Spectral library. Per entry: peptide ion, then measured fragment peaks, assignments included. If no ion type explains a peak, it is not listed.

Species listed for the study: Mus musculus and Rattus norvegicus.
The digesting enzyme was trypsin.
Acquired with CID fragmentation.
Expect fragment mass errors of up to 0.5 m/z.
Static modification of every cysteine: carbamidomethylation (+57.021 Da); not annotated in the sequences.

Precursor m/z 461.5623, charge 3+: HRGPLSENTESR
262.2 79 y2
281.4 33 b5++
315.9 30 b6-H2O++
368.3 32 y6++
389.4 100 b7++
391.3 54 y3
492.3 76 y4
561.3 95 b5 or b10++
588.4 30 y5-H2O
606.4 93 y5
631.4 21 b6-NH3
Confidence: secure